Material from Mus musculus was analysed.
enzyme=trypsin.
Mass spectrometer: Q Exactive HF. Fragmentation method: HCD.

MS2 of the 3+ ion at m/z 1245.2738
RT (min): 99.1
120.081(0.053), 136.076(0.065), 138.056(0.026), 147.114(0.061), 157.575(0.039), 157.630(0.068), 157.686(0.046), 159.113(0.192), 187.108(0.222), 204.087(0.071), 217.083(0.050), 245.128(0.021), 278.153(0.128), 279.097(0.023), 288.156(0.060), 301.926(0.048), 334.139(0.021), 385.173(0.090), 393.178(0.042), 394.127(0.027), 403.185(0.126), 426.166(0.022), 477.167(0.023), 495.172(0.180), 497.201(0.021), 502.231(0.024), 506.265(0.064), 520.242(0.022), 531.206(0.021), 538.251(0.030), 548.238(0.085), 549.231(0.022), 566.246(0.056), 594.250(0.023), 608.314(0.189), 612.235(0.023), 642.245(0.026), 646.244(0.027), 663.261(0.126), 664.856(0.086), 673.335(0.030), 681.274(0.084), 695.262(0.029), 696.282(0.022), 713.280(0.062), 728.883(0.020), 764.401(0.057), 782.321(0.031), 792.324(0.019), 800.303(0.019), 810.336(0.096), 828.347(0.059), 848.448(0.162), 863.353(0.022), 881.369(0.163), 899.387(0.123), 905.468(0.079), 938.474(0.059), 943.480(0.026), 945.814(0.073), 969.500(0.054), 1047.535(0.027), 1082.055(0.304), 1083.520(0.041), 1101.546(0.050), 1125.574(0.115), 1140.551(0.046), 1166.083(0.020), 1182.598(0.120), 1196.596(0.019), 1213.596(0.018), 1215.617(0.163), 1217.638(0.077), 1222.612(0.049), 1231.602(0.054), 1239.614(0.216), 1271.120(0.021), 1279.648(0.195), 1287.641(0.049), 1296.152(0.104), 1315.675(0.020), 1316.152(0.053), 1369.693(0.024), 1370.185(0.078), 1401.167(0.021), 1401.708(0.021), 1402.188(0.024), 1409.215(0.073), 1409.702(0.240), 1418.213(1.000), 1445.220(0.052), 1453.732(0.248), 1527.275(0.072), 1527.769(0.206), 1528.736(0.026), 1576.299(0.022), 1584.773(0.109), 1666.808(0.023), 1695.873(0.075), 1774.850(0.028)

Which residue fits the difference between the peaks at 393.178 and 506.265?
They sit 113.087 apart, and that matches leucine or isoleucine (L/I) (residue mass 113.084).

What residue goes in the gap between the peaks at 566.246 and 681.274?
Taking the difference yields 115.028, in agreement with aspartate (D), residue mass 115.027.

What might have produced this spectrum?
SVTDYDFAPFLNNSPQQNPAAQLPARQQEIDMK
Chance of being right: 0.99

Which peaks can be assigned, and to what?
147.114: y_1 +K
278.153: y_2 +M
393.178: y_3 +D
506.265: y_4 +I
1047.535: y_8
1215.617: y_10 +PA
608.314: y_10(2+)
664.856: y_11(2+) +L
728.883: y_12(2+) +Q
764.401: y_13(2+) +A
1695.873: y_15 +PA
848.448: y_15(2+)
905.468: y_16(2+) +N
969.500: y_17(2+) +Q
1082.055: y_19(2+) +PQ
1125.574: y_20(2+) +S
1182.598: y_21(2+) +N
1239.614: y_22(2+) +N
1296.152: y_23(2+) +L
1369.693: y_24(2+) +F
1418.213: y_25(2+) +P
1453.732: y_26(2+) +A
1527.275: y_27(2+) +F
1584.773: y_28(2+) +D
187.108: b_2 +SV
288.156: b_3 +T
403.185: b_4 +D
566.246: b_5 +Y
681.274: b_6 +D
828.347: b_7 +F
899.387: b_8 +A
1101.546: y_9-NH3
1287.641: y_23-NH3(2+)
1409.215: y_25-H2O(2+)
1409.702: y_25-NH3(2+)
1445.220: y_26-NH3(2+)
385.173: b_4-H2O
548.238: b_5-H2O
663.261: b_6-H2O
810.336: b_7-H2O
881.369: b_8-H2O
159.113: a_2
538.251: a_5
217.083: internal TD
245.128: internal PF
279.097: internal DY
334.139: internal DFA
394.127: internal DYD
426.166: internal YDF
495.172: internal TDYD
497.201: internal YDFA
673.335: internal PFLNNS
120.081: imm(F)
136.076: imm(Y)
1527.769: y_27(2+)+i